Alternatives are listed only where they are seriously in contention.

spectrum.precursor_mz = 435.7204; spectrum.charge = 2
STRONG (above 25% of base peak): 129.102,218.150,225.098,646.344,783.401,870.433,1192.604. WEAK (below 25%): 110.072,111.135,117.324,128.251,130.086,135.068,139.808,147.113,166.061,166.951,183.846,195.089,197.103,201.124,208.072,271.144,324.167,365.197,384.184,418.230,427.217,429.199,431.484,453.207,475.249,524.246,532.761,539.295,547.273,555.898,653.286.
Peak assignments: {"y(1)": 147.113, "y(2)": 218.150, "y(4)": 418.230, "y(5)": 547.273, "y(6)": 646.344, "y(7)": 783.401, "b(2)": 225.098, "b(3)": 324.167, "b(4)": 453.207, "b(5)": 524.246, "b(6)": 653.286, "y(1)-H2O": 129.102, "y(1)-NH3": 130.086, "y(2)-NH3": 201.124, "a(2)": 197.103, "precursor": 870.433, "internal VEAE": 429.199, "imm(H)": 110.072}
Suggested sequence: SHVEAEAK - near certain
PTMs: none
Theoretical neutral mass: 869.4243 Da
Precursor mass error: +2.2 ppm
Intensity explained: 68%
Specificity: one end was not made by the enzyme

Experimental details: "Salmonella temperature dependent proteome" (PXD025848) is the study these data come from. The specimen is from Salmonella enterica subsp. enterica serovar Typhimurium str. 14028S. Experimental condition: strain: 14028s (NCTC 12023); genotype: wild type; material: whole cell lysate; treatment: growth temperature 20 °C; medium: LB medium. Digestion was done with trypsin. MS/MS acquired on Q Exactive.